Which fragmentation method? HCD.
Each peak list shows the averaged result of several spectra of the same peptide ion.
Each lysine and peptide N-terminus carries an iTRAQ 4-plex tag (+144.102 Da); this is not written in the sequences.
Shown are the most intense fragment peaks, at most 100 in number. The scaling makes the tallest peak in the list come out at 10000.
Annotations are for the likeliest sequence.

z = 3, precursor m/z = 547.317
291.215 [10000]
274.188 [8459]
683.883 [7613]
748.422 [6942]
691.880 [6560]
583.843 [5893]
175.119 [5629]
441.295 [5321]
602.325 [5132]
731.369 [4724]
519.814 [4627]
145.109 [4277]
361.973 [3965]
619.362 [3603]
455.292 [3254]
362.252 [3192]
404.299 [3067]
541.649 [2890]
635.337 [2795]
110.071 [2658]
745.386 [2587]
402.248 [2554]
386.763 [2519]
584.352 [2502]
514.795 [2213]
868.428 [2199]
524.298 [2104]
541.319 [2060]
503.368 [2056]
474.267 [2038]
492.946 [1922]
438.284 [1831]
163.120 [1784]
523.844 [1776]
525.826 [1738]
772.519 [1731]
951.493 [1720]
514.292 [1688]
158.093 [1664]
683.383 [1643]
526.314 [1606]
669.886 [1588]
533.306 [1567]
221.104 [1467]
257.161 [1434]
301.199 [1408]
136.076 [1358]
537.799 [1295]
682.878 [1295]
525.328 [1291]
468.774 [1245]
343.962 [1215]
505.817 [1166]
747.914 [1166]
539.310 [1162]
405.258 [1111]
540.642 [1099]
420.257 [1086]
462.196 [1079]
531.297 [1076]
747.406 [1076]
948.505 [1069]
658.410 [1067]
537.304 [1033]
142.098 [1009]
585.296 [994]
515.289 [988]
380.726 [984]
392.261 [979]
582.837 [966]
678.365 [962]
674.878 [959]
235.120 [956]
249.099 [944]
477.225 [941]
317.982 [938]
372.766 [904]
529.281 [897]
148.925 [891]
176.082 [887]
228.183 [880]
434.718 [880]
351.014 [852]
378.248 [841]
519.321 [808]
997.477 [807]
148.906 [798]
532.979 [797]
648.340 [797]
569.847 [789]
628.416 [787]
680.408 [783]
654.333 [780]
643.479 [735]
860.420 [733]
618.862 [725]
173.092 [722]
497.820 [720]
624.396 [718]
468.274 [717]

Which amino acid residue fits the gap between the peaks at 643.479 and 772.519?
The gap equals 129.040 and corresponds to glutamate (E), which has a residue mass of 129.043.

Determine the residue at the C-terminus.
Arginine, written R.

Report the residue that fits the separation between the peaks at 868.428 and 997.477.
It works out to 129.049, which fits glutamate (E) (residue mass 129.043).

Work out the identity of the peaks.
110.071 imm(H) | 145.109 intact tag | 158.093 y(1)-17 | 175.119 y(1) | 257.161 y(2)-17 | 274.188 y(2) | 378.248 b(4)-17(2+) | 386.763 b(4)(2+) | 402.248 KE internal | 434.718 y(7)(2+) | 455.292 b(5)(2+) | 474.267 y(4) | 519.814 b(6)(2+) | 539.310 KEH internal | 541.319 precursor-18(3+) | 541.649 precursor-18(3+)+i | 583.843 b(7)(2+) | 584.352 b(7)(2+)+i | 585.296 y(5)-17 | 602.325 y(5) | 619.362 b(8)(2+) | 635.337 y(9)(2+) | 643.479 b(3) | 674.878 b(9)-18(2+) | 682.878 y(10)-18(2+) | 683.383 y(10)-18(2+)+i | 683.883 b(9)(2+) | 691.880 y(10)(2+) | 731.369 y(6) | 772.519 b(4) | 868.428 y(7) | 997.477 y(8)

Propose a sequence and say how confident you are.
1. ILKEHEQAEVR [99%]